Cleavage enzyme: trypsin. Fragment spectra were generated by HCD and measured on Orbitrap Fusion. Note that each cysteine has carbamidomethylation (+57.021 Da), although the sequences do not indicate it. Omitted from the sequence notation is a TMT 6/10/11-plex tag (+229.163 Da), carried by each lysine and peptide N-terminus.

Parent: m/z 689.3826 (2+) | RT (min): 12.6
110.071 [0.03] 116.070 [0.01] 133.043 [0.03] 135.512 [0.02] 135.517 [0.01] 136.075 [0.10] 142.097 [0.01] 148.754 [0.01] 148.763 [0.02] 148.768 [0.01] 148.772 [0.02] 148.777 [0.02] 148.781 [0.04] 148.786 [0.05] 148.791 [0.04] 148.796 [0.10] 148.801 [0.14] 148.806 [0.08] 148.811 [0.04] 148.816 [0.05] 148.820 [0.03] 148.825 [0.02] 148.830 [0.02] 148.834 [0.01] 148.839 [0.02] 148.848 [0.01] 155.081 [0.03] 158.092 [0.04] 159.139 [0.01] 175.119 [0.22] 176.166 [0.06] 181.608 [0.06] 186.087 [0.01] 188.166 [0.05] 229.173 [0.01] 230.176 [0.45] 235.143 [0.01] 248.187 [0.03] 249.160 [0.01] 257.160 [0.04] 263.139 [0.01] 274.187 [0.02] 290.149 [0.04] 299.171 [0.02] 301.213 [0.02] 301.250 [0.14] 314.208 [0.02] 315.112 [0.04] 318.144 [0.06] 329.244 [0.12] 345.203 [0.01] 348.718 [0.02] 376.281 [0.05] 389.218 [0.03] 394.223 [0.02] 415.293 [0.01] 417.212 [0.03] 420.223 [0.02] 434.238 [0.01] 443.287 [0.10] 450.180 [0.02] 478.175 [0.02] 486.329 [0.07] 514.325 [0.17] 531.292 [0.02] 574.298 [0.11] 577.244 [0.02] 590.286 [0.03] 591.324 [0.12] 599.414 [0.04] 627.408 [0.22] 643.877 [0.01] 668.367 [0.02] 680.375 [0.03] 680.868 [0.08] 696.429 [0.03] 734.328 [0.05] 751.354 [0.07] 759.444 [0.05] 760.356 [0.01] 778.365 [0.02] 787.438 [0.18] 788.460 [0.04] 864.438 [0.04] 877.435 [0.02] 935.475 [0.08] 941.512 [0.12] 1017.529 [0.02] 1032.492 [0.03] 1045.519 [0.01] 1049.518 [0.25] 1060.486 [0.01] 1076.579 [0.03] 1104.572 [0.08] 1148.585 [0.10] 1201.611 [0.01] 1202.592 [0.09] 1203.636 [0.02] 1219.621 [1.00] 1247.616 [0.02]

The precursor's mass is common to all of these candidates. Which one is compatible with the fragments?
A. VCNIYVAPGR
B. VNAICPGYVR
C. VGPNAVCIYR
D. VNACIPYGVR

VNAICPGYVR, option B.

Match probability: 99%
Assignments: 133.043 = immonium C(cam); 136.075 = immonium Y; 155.081 = int(PG); 158.092 = y1-NH3; 175.119 = y1; 186.087 = int(NA); 235.143 = int(YV-CO); 257.160 = y2-NH3; 263.139 = int(YV); 274.187 = y2; 299.171 = int(NAI); 315.112 = int(CPG); 318.144 = int(PGY); 417.212 = int(PGYV); 420.223 = y3-NH3; 443.287 = b2; 478.175 = int(CPGY); 486.329 = a3; 514.325 = b3; 574.298 = y5-NH3; 591.324 = y5; 627.408 = b4; 680.375 = parent-H2O²⁺; 680.868 = parent-NH3²⁺; 734.328 = y6-NH3; 751.354 = y6; 787.438 = b5; 864.438 = y7; 935.475 = y8; 941.512 = b7; 1032.492 = y9-NH3; 1049.518 = y9; 1076.579 = a8; 1104.572 = b8; 1203.636 = b9